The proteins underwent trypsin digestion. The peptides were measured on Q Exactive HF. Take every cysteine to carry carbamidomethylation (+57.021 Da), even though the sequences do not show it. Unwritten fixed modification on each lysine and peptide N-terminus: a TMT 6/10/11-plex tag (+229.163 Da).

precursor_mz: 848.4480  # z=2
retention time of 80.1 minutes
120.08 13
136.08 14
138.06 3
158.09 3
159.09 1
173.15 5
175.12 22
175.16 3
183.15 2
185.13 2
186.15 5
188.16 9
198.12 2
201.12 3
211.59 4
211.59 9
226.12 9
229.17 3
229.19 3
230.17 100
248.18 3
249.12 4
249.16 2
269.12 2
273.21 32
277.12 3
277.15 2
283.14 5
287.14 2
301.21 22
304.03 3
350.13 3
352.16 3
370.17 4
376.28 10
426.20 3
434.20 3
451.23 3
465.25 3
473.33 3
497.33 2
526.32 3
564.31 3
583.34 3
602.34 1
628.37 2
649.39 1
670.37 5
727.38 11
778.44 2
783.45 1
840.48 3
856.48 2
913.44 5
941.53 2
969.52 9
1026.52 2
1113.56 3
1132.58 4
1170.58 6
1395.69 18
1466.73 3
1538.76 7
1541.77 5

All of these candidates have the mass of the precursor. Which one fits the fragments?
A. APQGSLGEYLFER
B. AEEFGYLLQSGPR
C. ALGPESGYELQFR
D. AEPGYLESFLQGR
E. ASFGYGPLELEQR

Candidate A.

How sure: near certain, 99%
Interpreted peaks:
120.08	immonium F
136.08	immonium Y
158.09	y(1)-NH3
175.12	y(1)
198.12	internal PQ-CO
201.12	internal SL
226.12	internal PQ
230.17	intact tag
249.12	internal FE-CO
249.16	internal YL-CO
273.21	a(1)
277.12	internal FE
277.15	internal YL
283.14	internal PQG
287.14	y(2)-NH3
301.21	b(1)
350.13	internal GEY
370.17	internal PQGS
434.20	y(3)-NH3
451.23	y(3)
526.32	b(3)
564.31	y(4)
583.34	b(4)
670.37	b(5)
727.38	y(5)
783.45	b(6)
840.48	b(7)
913.44	y(7)
941.53	a(8)
969.52	b(8)
1026.52	y(8)
1113.56	y(9)
1132.58	b(9)
1170.58	y(10)
1395.69	y(12)